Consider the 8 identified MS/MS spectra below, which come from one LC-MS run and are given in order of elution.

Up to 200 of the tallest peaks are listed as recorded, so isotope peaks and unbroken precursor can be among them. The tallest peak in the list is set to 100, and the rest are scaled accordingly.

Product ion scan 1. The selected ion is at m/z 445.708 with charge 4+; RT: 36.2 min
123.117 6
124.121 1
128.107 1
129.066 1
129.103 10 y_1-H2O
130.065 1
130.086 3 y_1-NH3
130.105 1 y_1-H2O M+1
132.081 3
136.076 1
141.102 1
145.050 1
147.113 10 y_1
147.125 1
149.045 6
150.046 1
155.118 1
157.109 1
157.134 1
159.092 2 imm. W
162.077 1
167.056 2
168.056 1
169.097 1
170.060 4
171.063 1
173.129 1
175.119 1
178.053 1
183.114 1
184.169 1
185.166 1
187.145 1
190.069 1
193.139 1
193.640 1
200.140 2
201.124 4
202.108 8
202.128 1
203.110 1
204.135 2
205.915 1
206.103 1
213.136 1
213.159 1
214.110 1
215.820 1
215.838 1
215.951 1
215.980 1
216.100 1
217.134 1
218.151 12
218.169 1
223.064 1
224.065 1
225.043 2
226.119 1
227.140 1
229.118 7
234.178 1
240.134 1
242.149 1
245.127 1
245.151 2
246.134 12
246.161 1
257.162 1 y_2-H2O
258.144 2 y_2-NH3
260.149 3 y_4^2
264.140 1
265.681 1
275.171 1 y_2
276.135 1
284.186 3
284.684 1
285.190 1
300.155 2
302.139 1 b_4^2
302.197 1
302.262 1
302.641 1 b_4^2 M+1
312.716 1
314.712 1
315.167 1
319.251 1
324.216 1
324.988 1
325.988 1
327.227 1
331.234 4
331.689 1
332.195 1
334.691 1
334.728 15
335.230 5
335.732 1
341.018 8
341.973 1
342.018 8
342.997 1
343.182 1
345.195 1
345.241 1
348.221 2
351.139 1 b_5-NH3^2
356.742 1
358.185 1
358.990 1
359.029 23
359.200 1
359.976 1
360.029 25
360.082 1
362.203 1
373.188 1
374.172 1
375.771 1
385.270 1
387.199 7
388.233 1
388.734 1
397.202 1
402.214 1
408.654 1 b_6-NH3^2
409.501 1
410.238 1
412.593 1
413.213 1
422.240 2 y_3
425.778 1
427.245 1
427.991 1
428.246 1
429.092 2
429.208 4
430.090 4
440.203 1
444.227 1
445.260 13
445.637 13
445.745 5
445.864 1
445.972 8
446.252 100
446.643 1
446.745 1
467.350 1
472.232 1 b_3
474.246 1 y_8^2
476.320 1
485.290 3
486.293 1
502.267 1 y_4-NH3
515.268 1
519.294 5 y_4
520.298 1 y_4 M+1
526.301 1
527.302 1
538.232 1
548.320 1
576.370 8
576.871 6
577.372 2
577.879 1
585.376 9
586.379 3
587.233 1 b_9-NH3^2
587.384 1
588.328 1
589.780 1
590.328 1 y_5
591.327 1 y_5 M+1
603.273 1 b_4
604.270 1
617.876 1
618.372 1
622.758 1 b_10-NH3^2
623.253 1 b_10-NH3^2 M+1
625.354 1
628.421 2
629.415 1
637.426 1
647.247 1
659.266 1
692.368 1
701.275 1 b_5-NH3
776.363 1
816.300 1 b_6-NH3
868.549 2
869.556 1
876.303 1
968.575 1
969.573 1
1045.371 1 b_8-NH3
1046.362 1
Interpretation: WREMDDNDKAPFQK
Confidence: 0.90
Protein match: ATHMG (ARABIDOPSIS THALIANA HIGH MOBILITY GROUP) transcription factor (Esi_0159_0039, D7FLE3); Neutral mass: 1778.803 Da; Order taken from the database: W1-E3, N7-K9

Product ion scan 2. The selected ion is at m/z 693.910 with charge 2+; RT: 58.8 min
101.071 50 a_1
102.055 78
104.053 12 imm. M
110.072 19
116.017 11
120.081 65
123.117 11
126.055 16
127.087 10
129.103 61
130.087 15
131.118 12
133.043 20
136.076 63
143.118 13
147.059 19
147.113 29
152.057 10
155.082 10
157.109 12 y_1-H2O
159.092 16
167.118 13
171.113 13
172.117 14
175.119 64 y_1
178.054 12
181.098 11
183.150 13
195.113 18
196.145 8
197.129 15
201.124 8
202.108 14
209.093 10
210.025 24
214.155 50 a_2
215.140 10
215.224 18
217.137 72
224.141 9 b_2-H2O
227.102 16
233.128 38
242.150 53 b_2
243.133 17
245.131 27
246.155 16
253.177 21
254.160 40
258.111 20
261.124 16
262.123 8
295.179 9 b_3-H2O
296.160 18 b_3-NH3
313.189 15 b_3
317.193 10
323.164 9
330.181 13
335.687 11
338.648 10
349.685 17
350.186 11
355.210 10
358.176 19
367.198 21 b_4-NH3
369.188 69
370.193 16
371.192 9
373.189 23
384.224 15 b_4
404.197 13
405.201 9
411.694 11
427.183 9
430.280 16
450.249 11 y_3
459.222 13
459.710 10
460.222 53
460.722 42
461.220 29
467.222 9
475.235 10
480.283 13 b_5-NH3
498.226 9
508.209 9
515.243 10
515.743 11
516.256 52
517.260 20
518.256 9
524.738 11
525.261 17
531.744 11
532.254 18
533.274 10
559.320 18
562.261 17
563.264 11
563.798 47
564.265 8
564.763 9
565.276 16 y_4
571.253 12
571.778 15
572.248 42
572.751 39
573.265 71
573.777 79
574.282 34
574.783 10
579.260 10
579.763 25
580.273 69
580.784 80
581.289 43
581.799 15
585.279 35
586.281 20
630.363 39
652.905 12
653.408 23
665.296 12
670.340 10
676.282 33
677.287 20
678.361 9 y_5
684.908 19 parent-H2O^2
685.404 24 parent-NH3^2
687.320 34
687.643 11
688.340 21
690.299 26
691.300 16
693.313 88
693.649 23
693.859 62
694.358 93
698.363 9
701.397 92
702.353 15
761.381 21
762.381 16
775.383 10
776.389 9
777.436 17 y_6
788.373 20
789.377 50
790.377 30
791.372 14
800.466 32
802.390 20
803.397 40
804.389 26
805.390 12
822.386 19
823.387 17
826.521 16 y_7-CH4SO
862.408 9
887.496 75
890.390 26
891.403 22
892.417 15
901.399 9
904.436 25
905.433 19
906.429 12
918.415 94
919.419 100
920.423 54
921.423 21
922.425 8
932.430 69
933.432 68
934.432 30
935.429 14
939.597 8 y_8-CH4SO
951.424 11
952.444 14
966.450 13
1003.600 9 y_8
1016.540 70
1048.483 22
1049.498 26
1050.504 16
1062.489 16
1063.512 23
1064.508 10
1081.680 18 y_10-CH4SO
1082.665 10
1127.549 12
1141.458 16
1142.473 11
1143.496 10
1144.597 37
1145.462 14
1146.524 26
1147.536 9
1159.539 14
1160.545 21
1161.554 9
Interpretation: QIAALLVLDKM(ox)R
Confidence: 0.90
Protein match: CbbX protein (cbbX, D8LPQ0); Neutral mass: 1385.805 Da; Order taken from the database: Q1-I2, K10-M11
Further peaks fit a co-eluting peptide: MLQESVAAELAAR/2 at m/z 694.86, with b_2 245.131, y_2 246.155, y_3 317.193, b_3 373.189, y_4 430.280, y_5 559.320, y_7 701.397, y_8 800.466, y_9 887.496, y_10 1016.540, y_11 1144.597

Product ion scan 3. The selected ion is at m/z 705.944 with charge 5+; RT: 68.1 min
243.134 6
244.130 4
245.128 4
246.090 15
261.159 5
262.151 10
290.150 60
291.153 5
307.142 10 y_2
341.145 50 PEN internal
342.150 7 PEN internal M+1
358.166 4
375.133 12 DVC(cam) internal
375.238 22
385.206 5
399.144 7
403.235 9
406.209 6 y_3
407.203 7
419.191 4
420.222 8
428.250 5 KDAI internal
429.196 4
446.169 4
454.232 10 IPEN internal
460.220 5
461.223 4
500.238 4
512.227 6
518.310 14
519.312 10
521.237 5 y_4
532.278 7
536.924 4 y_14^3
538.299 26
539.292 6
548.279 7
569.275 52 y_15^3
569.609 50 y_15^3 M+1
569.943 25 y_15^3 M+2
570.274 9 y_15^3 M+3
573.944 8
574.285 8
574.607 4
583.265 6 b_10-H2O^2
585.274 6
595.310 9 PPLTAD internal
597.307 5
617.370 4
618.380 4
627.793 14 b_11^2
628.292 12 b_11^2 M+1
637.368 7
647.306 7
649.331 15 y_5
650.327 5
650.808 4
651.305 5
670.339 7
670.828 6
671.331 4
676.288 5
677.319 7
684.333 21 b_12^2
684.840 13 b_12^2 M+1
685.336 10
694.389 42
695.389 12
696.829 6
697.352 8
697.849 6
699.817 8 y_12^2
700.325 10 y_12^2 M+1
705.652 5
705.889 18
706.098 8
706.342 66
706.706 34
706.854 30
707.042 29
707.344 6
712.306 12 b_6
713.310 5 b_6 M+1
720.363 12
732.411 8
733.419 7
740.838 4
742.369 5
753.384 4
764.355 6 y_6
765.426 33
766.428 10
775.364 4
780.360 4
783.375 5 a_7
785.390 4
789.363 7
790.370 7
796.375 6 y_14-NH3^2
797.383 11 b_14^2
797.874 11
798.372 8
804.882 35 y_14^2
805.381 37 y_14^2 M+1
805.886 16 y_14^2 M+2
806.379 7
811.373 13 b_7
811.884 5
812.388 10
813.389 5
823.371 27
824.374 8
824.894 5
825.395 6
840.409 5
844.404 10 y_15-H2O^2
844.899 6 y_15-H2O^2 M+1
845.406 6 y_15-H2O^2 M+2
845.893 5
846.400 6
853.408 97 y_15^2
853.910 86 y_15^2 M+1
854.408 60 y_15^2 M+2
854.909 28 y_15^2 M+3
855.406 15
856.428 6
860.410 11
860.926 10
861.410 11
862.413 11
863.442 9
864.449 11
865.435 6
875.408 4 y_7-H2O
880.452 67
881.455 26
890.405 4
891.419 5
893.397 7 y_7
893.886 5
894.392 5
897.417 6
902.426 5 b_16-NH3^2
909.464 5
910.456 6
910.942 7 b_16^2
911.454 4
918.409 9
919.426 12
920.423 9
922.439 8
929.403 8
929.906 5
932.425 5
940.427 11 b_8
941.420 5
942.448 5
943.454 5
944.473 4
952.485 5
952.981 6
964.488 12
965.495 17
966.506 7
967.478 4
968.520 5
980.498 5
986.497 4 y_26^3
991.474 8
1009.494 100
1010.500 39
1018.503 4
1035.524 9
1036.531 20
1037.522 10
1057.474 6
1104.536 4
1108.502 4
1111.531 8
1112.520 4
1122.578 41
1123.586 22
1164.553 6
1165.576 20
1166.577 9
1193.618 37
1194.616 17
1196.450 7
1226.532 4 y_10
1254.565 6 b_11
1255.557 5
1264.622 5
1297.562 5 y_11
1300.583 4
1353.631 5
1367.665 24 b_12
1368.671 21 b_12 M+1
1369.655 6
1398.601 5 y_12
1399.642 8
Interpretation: SHC(cam)IAE(me)VEKDAIPENLPPLTADFAEDKDVC(cam)K
Confidence: 0.90
Also possible: SHC(cam)IAEVEK(me)DAIPENLPPLTADFAEDKDVC(cam)K (prob. 0.10)
Localization is not certain.
Protein match: Albumin (ALB, P02769); Neutral mass: 3524.684 Da; Order taken from the database: S1-A5, K9-A11, P13-E14, N15-L16, P18-L19, D22-A24, C30-K31
Further peaks fit a co-eluting peptide: FAALEDAGVYISR/2 at m/z 706.36, with y_2 262.151, b_3 290.150, y_3 375.238, b_4 403.235, b_5 532.278, y_4 538.299, y_5 637.368, b_6 647.306, y_6 694.389, y_7 765.426, b_8 775.364, y_8 880.452, y_9 1009.494, y_10 1122.578, y_11 1193.618

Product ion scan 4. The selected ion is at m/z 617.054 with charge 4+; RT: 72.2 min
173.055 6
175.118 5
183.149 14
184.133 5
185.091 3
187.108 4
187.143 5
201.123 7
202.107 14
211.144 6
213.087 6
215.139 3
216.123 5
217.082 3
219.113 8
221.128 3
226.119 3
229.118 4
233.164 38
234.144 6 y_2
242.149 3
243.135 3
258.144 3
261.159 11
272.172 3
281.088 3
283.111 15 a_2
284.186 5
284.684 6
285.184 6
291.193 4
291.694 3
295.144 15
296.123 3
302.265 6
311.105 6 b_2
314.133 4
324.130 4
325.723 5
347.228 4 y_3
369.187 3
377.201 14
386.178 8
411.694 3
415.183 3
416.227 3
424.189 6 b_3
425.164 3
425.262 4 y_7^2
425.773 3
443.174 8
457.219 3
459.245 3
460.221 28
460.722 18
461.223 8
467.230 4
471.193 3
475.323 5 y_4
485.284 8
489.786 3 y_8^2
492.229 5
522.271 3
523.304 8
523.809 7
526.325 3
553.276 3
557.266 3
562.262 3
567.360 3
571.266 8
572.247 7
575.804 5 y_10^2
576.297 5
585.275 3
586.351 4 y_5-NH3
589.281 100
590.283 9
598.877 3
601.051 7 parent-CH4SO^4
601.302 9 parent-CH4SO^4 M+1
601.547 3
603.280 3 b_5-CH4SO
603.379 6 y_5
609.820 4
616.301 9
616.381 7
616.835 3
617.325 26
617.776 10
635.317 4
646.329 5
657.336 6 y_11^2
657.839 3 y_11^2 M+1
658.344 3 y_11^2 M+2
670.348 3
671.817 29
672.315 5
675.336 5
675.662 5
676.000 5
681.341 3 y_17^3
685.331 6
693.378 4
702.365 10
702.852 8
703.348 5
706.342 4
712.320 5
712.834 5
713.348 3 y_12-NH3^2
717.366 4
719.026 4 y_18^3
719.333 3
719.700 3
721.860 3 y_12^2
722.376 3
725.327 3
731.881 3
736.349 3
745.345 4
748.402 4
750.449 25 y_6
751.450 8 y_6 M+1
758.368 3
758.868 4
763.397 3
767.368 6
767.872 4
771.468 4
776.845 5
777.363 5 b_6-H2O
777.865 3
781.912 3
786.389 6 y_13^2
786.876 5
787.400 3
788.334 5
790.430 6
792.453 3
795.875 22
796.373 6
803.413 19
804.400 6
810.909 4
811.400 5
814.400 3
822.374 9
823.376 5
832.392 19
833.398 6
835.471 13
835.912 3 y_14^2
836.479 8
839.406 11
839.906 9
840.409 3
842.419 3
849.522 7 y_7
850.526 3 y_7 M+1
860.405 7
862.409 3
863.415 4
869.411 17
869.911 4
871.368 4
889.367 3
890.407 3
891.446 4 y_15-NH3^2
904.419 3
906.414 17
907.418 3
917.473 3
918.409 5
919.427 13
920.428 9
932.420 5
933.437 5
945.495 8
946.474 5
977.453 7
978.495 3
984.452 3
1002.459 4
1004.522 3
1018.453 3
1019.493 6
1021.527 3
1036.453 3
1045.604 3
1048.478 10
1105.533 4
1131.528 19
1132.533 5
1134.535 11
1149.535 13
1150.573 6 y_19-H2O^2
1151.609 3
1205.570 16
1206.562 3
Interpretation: M(ox)YIQDKVEEYGDEVFQKLSK
Confidence: 0.90
Protein match: ferredoxin--NADP(+) reductase (Esi_0112_0005, D8LCX8); Neutral mass: 2464.187 Da; Order taken from the database: M1-Y2, Q4-K6, G11-D12, S19-K20

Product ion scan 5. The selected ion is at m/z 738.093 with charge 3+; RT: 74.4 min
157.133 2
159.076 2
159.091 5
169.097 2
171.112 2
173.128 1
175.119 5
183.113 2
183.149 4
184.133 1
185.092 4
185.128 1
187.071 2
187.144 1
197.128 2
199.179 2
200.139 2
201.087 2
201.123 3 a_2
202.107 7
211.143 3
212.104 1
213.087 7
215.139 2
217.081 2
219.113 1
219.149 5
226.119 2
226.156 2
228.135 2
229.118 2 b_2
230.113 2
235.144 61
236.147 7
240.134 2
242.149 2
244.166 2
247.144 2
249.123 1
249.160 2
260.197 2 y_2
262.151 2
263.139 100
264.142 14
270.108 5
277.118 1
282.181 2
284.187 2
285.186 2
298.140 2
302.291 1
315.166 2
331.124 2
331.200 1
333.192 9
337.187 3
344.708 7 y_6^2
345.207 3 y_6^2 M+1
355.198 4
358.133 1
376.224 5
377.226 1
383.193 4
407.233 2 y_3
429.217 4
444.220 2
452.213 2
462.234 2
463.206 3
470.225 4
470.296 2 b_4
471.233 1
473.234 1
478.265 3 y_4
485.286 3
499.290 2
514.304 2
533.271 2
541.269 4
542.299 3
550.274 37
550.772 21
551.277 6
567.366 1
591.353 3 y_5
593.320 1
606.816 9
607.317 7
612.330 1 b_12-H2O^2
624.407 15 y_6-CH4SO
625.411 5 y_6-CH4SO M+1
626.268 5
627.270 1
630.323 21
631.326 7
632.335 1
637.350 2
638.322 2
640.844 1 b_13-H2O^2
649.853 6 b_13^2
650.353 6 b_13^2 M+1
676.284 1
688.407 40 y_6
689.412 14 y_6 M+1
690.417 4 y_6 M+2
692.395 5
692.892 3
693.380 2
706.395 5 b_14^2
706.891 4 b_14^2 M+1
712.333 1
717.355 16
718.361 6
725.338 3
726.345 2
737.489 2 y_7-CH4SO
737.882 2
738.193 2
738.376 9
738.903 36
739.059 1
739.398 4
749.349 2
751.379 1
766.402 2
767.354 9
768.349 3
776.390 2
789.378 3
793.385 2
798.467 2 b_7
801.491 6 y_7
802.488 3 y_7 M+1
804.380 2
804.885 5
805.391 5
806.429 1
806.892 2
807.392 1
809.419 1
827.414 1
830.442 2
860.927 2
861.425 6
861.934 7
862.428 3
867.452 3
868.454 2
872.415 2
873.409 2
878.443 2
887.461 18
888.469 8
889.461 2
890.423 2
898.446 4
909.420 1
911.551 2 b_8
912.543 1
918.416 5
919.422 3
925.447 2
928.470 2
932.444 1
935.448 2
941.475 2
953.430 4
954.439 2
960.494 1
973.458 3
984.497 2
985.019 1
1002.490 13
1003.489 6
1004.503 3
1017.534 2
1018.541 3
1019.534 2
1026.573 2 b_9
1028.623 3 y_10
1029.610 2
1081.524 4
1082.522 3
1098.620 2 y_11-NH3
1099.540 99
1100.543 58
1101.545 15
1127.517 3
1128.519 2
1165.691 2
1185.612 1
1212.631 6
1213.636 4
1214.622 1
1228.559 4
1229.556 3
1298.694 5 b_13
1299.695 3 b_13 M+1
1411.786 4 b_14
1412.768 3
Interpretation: LDKLKEAIDASGGLIPLAM(ox)IK
Confidence: 0.90
Protein match: Uncharacterized protein (Esi_0430_0005, D8LN90); Neutral mass: 2211.257 Da; Order taken from the database: L1-D2, K3-L4, K5-A7, A10-S11, I20-K21

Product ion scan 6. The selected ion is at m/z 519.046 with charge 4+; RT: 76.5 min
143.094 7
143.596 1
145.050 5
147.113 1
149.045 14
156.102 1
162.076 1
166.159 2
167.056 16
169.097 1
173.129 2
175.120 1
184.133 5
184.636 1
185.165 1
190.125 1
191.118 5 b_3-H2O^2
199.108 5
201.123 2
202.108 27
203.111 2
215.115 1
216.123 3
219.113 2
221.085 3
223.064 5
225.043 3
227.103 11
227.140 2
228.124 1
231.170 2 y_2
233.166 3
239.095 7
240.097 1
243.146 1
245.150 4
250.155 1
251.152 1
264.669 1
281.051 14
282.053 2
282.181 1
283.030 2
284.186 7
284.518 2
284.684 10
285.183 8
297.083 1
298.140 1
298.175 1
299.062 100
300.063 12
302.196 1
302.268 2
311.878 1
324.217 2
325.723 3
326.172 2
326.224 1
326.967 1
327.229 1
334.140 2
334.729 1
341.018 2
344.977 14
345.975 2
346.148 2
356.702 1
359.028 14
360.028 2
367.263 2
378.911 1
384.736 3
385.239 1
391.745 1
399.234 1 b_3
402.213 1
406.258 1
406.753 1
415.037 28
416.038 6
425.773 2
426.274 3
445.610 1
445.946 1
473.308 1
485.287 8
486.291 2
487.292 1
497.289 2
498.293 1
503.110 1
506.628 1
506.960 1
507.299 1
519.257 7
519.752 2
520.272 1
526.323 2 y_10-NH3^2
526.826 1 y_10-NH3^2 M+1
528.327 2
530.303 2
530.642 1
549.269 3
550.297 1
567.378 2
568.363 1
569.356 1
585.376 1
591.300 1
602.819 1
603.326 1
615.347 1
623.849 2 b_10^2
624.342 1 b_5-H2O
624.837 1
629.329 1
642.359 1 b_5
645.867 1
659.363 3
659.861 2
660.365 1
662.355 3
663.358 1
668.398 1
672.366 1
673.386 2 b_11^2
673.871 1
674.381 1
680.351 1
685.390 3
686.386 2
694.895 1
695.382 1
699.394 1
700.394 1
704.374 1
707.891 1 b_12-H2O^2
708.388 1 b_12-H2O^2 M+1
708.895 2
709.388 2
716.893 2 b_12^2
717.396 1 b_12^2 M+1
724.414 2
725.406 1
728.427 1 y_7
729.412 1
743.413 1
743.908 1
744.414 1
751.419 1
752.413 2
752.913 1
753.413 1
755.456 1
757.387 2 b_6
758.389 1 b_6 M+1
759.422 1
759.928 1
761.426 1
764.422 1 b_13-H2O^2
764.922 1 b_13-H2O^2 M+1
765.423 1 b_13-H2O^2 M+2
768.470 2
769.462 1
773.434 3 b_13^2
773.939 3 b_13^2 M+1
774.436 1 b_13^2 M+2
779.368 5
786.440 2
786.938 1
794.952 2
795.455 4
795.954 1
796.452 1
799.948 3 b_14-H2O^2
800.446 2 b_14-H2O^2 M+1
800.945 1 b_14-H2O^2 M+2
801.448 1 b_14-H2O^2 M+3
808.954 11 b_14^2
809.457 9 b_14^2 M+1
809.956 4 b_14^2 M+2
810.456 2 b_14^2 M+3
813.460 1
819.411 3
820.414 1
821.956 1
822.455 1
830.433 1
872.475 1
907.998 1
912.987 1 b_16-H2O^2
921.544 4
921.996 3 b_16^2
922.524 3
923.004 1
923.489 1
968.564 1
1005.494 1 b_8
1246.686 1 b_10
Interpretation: EIRDKDFTKIVSLAPEVI
Confidence: 0.90
Protein match: 50S ribosomal protein L14 (rpl14, D1J742); Neutral mass: 2072.155 Da; Order taken from the database: E1-R3, D4-K5, F7-T8, K9-I10, P15-E16, V17-I18

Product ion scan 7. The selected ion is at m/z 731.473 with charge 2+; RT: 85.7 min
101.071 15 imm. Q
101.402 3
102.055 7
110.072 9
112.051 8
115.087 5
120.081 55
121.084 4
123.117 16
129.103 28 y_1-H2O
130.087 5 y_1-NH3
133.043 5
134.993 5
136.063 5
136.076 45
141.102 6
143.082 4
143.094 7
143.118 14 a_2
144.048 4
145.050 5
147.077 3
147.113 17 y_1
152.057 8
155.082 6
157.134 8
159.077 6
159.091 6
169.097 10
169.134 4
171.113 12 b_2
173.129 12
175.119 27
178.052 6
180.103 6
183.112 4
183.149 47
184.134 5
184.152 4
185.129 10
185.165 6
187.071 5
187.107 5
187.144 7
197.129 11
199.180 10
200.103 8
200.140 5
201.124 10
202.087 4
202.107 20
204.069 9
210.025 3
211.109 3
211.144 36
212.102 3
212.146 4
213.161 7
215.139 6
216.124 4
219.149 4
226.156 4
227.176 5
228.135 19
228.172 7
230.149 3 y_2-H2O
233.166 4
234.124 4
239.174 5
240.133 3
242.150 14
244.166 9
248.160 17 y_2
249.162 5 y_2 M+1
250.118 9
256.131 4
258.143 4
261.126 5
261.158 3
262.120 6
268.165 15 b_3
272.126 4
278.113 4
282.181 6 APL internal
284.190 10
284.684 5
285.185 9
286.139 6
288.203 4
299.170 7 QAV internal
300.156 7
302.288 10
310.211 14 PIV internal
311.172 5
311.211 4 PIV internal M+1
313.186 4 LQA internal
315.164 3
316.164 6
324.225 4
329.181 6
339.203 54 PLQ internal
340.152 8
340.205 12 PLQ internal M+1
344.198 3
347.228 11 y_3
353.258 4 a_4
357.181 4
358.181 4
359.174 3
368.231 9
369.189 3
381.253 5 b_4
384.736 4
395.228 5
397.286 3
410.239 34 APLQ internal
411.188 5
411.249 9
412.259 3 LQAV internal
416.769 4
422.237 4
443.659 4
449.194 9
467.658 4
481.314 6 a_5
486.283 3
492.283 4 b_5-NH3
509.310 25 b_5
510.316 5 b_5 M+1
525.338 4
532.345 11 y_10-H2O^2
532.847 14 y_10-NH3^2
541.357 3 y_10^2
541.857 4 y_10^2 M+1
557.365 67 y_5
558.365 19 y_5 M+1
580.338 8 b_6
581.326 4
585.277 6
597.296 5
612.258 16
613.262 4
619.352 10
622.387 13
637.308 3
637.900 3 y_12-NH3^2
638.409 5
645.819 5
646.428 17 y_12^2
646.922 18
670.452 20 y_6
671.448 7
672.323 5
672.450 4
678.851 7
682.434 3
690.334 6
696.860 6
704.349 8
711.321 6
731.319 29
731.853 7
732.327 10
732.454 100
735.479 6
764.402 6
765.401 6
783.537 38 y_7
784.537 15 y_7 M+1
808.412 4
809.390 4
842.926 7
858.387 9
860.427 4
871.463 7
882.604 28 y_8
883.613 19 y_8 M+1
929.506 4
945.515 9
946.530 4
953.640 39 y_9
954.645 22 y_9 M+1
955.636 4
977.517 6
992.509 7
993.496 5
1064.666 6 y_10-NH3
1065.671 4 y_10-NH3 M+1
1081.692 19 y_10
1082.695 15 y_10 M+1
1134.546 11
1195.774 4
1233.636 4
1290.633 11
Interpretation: VAPLQAVIIPIVTK
Confidence: 0.99
Protein match: proline--tRNA ligase (Esi_0005_0252, D8LNW5); Neutral mass: 1460.931 Da; Order taken from the database: V1-A2, P10-I11

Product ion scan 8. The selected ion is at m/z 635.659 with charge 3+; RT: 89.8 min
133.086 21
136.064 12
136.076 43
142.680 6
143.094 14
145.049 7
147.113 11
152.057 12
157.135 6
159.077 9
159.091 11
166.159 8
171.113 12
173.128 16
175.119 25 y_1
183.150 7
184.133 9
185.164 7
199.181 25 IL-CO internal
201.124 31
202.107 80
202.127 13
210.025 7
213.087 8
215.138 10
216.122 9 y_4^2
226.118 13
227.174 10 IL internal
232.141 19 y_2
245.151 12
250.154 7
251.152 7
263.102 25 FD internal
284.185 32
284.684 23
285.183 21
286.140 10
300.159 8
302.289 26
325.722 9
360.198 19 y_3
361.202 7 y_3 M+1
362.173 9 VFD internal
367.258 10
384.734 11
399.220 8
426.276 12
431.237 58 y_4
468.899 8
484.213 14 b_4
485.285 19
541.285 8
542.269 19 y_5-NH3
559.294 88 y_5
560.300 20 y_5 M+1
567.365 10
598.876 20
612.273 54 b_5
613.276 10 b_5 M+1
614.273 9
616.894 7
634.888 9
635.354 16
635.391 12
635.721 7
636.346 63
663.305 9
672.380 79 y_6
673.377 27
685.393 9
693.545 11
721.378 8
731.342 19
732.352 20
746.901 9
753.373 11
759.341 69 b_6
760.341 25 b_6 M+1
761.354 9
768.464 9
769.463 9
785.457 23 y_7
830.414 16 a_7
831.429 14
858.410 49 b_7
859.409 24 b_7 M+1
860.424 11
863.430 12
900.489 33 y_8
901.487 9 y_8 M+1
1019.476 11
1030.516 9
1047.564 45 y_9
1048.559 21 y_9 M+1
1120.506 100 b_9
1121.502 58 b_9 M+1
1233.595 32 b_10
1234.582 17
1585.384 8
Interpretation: (pyro)-QRTDQFVFDILQAQGR
Confidence: 0.99
Protein match: NAD(P)-binding domain-containing protein (Esi_0159_0056, D7FLF1); Neutral mass: 1903.955 Da; Order taken from the database: Q1-D4

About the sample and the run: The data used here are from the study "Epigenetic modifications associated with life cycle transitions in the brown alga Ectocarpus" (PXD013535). The material is from Ectocarpus siliculosus. Sample conditions: strain: Ec32; material: histones from isolated nuclei; extract: acid-extracted histones, SDS-PAGE gel band, protease digest. The peptides result from digestion with trypsin. Fragment spectra were generated by HCD and measured on Q Exactive HF-X.